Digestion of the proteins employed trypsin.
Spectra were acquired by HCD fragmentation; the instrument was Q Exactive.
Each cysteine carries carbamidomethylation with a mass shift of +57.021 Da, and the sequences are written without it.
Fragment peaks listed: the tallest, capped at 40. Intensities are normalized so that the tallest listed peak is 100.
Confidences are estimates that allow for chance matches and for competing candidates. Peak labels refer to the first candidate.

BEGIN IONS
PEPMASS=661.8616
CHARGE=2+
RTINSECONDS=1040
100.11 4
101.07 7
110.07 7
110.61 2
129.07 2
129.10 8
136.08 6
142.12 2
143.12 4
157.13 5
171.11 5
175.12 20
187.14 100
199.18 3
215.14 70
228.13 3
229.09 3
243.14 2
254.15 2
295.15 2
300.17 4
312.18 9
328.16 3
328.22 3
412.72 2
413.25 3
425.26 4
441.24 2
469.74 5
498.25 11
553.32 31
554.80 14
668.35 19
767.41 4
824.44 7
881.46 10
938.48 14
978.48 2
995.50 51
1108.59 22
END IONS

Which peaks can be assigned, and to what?
y1 (175.12), y2 (312.18), y3 (425.26), y5 (553.32), y6 (668.35), y7 (767.41), y8 (824.44), y8²⁺ (412.72), y9 (881.46), y9²⁺ (441.24), y10 (938.48), y10²⁺ (469.74), y11 (995.50), y11²⁺ (498.25), y12 (1108.59), y12²⁺ (554.80), b2 (215.14), b3 (328.22), y2-NH3 (295.15), y11-NH3 (978.48), a2 (187.14), int. GA-CO (101.07), int. GA (129.07), int. LG-CO (143.12), int. LG (171.11), int. LGG (228.13), int. GGGG (229.09), immonium H (110.07)

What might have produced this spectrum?
TLLGGGGVDGAIHR
Match confidence: 99%

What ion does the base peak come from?
Ion a2 is the peak at m/z 187.14: the first 2 residues (TL), charge 1+, minus CO.